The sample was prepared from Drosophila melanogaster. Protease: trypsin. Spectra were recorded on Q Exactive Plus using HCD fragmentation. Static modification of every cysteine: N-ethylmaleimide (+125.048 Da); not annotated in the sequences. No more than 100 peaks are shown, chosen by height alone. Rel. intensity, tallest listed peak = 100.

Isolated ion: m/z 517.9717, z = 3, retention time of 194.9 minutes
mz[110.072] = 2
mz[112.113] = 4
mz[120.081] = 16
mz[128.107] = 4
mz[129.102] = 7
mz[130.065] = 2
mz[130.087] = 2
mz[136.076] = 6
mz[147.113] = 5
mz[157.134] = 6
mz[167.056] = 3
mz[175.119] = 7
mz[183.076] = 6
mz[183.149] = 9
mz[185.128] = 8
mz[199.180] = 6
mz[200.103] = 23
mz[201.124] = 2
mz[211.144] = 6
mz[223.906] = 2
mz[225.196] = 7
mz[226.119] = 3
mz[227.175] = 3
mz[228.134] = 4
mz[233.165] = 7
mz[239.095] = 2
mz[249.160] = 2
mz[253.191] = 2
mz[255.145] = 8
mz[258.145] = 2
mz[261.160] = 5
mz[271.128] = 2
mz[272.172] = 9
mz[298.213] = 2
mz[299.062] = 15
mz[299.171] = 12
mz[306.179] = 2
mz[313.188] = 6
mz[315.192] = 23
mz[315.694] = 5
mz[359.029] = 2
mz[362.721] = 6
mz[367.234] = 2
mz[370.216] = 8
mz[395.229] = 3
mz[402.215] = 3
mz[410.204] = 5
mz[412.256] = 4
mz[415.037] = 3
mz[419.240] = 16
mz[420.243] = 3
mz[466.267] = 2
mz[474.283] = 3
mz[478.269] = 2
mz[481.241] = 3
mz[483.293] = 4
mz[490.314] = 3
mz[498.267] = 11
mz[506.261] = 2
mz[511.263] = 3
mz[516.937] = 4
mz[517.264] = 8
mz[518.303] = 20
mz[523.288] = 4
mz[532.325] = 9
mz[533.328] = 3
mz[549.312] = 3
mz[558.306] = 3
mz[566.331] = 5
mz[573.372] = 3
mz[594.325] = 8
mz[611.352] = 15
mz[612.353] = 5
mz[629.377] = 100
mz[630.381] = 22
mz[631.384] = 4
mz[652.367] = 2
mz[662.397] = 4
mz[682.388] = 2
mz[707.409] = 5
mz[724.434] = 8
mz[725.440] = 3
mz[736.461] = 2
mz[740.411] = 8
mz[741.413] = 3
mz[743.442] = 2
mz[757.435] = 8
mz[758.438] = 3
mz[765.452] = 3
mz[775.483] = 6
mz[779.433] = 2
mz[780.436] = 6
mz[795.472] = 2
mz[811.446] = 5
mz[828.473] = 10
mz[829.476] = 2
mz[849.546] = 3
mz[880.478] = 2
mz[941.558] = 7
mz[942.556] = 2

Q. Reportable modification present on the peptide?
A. None to report.

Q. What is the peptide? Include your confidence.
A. AQLNALLAQPIFPR
Posterior probability: 99%
Not ruled out: none close

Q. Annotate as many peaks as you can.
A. 629.377 y5 | 200.103 b2 | 315.192 y5(2+) | 630.381 y5+i | 419.240 y3 | 120.081 immonium F | 611.352 b6 | 299.171 internal-LNA | 498.267 b5 | 828.473 y7 | 272.172 y2 | 183.149 internal-PI-28 | 532.325 y4 | 740.411 y6-17 | 255.145 y2-17 | 185.128 internal-AL | 594.325 b6-17 | 757.435 y6 | 724.434 b7 | 175.119 y1 | 233.165 internal-IF-28 | 941.558 y8 | 183.076 b2-17 | 211.144 internal-PI | 199.180 internal-LL-28 | 157.134 internal-AL-28 | 313.188 b3 | 707.409 b7-17 | 315.694 y5(2+)+i | 261.160 internal-IF | 410.204 b4-17 | 811.446 y7-17 | 612.353 b6+i | 631.384 y5+2i | 412.256 internal-LNAL | 228.134 internal-LN | 420.243 y3+i | 481.241 b5-17 | 533.328 y4+i | 226.119 internal-QP | 402.215 y3-17 | 741.413 y6-17+i | 227.175 internal-LL | 758.438 y6+i | 725.440 b7+i | 829.476 y7+i | 298.213 internal-ALL | 795.472 b8 | 942.556 y8+i

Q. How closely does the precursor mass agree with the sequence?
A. The m/z calculates to 517.9717, so the error is 0.0 ppm.